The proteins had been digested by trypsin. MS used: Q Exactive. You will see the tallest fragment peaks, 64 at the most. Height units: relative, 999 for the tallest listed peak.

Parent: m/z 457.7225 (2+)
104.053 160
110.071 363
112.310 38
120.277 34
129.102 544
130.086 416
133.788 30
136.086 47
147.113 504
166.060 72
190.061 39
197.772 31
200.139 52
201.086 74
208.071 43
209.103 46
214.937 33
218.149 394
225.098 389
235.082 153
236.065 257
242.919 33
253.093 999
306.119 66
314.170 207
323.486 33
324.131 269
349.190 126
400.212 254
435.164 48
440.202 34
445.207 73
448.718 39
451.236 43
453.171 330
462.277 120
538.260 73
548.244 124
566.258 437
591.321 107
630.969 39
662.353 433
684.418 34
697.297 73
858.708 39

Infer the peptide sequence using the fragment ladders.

The precursor is at m/z 457.7225, its charge is 2+, and its neutral mass is 913.430 Da.

Stepping through the y ions from the C-terminus, beginning from water plus a proton (19.018):
y1 147.113: +128.095 = K
y2 218.149: +71.036 = A
y3 349.190: +131.041 = M
y4 462.277: +113.087 = L/I
y5 591.321: +129.044 = E
y6 662.353: +71.032 = A
Gap between the last y ion and the whole peptide (MH+): 252.08 = a gap that could be D + H

The b series goes from the N-terminus, and its starting value is a proton (1.007):
b2 253.093: +252.086 = a gap that could be D + H
b3 324.131: +71.038 = A
b4 453.171: +129.040 = E
b5 566.258: +113.087 = L/I
b6 697.297: +131.039 = M
Step from the final b ion to the whole peptide (MH+ - H2O): 199.13 = a gap that could be A + K

Reading, N- to C-terminus: (252.086 Da)AELMAK (unresolved stretches are given as masses). L = Leu or Ile.

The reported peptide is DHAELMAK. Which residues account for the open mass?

The gap of 252.086 is DH, calculated 252.086.
The peptide's calculated mass is 913.433 Da.

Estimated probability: 99%
Assignments: b2 at 253.093, y1-H2O at 129.102, y1 at 147.113, b5 at 566.258, y6 at 662.353, y1-NH3 at 130.086, y2 at 218.149, a2 at 225.098, Imm-H at 110.071, b4 at 453.171, b3 at 324.131, y7 2+ at 400.212, internal AEL at 314.170, Imm-M at 104.053, b2-H2O at 235.082, y3 at 349.190, b5-H2O at 548.244, y4 at 462.277, y5 at 591.321, internal AE at 201.086, a5 at 538.260, b6 at 697.297, b3-H2O at 306.119, y2-H2O at 200.139, b4-H2O at 435.164, internal HA at 209.103, precursor-H2O 2+ at 448.718